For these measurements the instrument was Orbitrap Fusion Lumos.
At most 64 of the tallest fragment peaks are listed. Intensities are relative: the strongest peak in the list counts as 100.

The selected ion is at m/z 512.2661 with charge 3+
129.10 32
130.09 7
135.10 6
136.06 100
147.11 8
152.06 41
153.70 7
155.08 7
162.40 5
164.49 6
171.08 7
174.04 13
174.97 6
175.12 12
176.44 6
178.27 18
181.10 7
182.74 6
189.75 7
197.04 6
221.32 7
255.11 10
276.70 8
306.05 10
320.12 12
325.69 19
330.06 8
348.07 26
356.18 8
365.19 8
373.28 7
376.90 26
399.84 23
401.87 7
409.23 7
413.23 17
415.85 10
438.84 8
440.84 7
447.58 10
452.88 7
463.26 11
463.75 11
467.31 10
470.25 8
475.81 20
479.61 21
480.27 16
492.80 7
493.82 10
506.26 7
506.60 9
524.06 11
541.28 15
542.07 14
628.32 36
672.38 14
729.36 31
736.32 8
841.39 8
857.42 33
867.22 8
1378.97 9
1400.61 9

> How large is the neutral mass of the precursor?
1533.776 Da = 3 × (m/z − 1.00728).

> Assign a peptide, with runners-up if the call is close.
{"RKS[Phospho]IIGATSQTHR": "99%"}

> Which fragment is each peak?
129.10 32 ?
130.09 7 ?
135.10 6 ?
136.06 100 ?
147.11 8 ?
152.06 41 ?
153.70 7 ?
155.08 7 ?
162.40 5 ?
164.49 6 ?
171.08 7 ?
174.04 13 ?
174.97 6 ?
175.12 12 y1
176.44 6 ?
178.27 18 ?
181.10 7 ?
182.74 6 ?
189.75 7 ?
197.04 6 ?
221.32 7 ?
255.11 10 ?
276.70 8 ?
306.05 10 ?
320.12 12 ?
325.69 19 ?
330.06 8 ?
348.07 26 ?
356.18 8 y6-H2O^2
365.19 8 y6^2
373.28 7 ?
376.90 26 ?
399.84 23 ?
401.87 7 ?
409.23 7 ?
413.23 17 y3
415.85 10 ?
438.84 8 ?
440.84 7 ?
447.58 10 ?
452.88 7 ?
463.26 11 ?
463.75 11 ?
467.31 10 b4-H3PO4
470.25 8 ?
475.81 20 ?
479.61 21 parent-H3PO4^3
480.27 16 ?
492.80 7 ?
493.82 10 ?
506.26 7 parent-H2O^3
506.60 9 parent-NH3^3
524.06 11 ?
541.28 15 y4
542.07 14 ?
628.32 36 y5
672.38 14 ?
729.36 31 y6
736.32 8 ?
841.39 8 ?
857.42 33 y8
867.22 8 ?
1378.97 9 ?
1400.61 9 ?

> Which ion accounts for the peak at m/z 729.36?
m/z: 729.36 | Ion: y6 | Description: the last 6 residues (TSQTHR), charge 1+

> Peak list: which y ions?
y1, y3, y4, y5, y6 and y8.

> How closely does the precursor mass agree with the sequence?
The error is -0.8 ppm, given a calculated m/z of 512.2665.